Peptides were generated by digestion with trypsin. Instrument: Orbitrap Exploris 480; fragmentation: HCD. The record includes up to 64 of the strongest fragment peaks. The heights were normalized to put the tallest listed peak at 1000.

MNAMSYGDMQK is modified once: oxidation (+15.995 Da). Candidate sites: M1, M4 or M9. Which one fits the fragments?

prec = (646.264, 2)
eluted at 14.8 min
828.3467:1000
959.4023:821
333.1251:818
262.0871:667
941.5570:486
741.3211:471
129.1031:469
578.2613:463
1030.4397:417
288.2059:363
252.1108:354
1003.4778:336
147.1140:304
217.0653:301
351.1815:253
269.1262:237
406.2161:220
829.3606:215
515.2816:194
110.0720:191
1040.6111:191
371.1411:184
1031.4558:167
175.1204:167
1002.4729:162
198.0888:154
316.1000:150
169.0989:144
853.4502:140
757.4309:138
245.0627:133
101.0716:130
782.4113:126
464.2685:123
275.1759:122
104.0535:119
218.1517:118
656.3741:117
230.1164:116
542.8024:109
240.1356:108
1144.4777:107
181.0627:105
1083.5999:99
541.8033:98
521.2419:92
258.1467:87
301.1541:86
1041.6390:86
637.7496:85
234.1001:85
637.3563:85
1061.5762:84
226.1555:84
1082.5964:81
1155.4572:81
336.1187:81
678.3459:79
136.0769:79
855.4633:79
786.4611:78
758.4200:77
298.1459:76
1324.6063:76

With the modification at M1, the peptide reads M(ox)NAMSYGDMQK. Evidence: b2 at 262.0871, b3 at 333.1251 and y8 at 959.4023. Fits M1. Does not fit M4. Localization to M1 is in line with b3 at 333.1251, y7 at 828.3467 and y8 at 959.4023; localization to M9 is not.

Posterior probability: 0.99
Peak assignments: 147.1140 [y1], 275.1759 [y2], 406.2161 [y3], 521.2419 [y4], 578.2613 [y5], 741.3211 [y6], 828.3467 [y7], 959.4023 [y8], 1030.4397 [y9], 1144.4777 [y10], 262.0871 [b2], 333.1251 [b3], 129.1031 [y1-H2O], 258.1467 [y2-NH3], 198.0888 [b2-CH4SO], 245.0627 [b2-NH3], 269.1262 [b3-CH4SO], 316.1000 [b3-NH3], 637.7496 [precursor-NH3++], 336.1187 [int YGD], 101.0716 [immonium Q], 104.0535 [immonium M], 136.0769 [immonium Y]
Probably mixed in: GGHVLATPAEAIR (2+), giving 175.1204 [y1], 252.1108 [b3], 288.2059 [y2], 351.1815 [b4], 656.3741 [y6], 1040.6111 [y10]